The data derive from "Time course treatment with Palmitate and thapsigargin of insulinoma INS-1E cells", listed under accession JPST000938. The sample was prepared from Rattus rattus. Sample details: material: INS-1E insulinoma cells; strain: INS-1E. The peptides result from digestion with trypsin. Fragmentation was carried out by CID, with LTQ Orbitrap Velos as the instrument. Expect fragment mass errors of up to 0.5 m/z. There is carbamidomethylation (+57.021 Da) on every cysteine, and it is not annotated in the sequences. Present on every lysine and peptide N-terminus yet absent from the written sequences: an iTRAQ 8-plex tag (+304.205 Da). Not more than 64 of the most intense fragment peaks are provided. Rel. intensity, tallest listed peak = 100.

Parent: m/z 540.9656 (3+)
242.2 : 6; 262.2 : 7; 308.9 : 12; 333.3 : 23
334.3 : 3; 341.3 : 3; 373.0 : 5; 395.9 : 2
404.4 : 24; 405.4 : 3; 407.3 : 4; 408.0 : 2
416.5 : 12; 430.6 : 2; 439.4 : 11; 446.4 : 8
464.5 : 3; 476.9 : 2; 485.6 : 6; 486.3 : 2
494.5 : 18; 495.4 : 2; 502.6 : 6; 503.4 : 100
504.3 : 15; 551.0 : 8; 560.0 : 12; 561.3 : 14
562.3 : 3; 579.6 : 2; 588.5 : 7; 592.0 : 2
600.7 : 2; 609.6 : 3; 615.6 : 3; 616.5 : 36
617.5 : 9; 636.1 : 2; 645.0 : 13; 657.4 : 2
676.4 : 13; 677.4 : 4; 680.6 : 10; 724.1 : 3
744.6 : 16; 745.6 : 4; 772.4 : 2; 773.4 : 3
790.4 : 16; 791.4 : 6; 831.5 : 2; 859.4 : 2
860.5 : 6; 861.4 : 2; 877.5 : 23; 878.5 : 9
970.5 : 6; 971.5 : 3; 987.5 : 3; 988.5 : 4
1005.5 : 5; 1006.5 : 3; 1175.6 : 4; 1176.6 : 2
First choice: VVIQSNDDIASR (99%)
Modifications: only the fixed ones
Calculated monoisotopic mass: 1619.8786 Da
Precursor mass error: -2.2 ppm
Cleavages seen: 11 of 11
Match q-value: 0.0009
Source protein: ubiquitinyl hydrolase 1 (Usp9x, A0A0G2K2C7)
Position in protein: 782-793
Measured neutral mass: 1619.875 Da
Residues the ladder does not order: none
Matched peaks:
242.2 : 6 <unassigned>; 262.2 : 7 <y2>; 308.9 : 12 <b3^2+>; 333.3 : 23 <y3>
334.3 : 3 <unassigned>; 341.3 : 3 <unassigned>; 373.0 : 5 <unassigned>; 395.9 : 2 <y7^2+>
404.4 : 24 <b1>; 405.4 : 3 <b1 isotope>; 407.3 : 4 <unassigned>; 408.0 : 2 <unassigned>
416.5 : 12 <b5^2+>; 430.6 : 2 <unassigned>; 439.4 : 11 <y8^2+>; 446.4 : 8 <y4>
464.5 : 3 <b6-18^2+>; 476.9 : 2 <unassigned>; 485.6 : 6 <unassigned>; 486.3 : 2 <unassigned>
494.5 : 18 <y9-18^2+>; 495.4 : 2 <unassigned>; 502.6 : 6 <unassigned>; 503.4 : 100 <b2 or y9^2+>
504.3 : 15 <unassigned>; 551.0 : 8 <unassigned>; 560.0 : 12 <y10^2+>; 561.3 : 14 <y5>
562.3 : 3 <y5 isotope>; 579.6 : 2 <unassigned>; 588.5 : 7 <unassigned>; 592.0 : 2 <unassigned>
600.7 : 2 <unassigned>; 609.6 : 3 <y11^2+>; 615.6 : 3 <unassigned>; 616.5 : 36 <b3>
617.5 : 9 <b3 isotope>; 636.1 : 2 <unassigned>; 645.0 : 13 <b9^2+>; 657.4 : 2 <unassigned>
676.4 : 13 <y6>; 677.4 : 4 <y6 isotope>; 680.6 : 10 <b10^2+>; 724.1 : 3 <b11^2+>
744.6 : 16 <b4>; 745.6 : 4 <b4 isotope>; 772.4 : 2 <unassigned>; 773.4 : 3 <y7-17>
790.4 : 16 <y7>; 791.4 : 6 <y7 isotope>; 831.5 : 2 <b5>; 859.4 : 2 <unassigned>
860.5 : 6 <y8-17>; 861.4 : 2 <y8-17 isotope>; 877.5 : 23 <y8>; 878.5 : 9 <y8 isotope>
970.5 : 6 <unassigned>; 971.5 : 3 <unassigned>; 987.5 : 3 <y9-18>; 988.5 : 4 <y9-17>
1005.5 : 5 <y9>; 1006.5 : 3 <y9 isotope>; 1175.6 : 4 <b8>; 1176.6 : 2 <b8 isotope>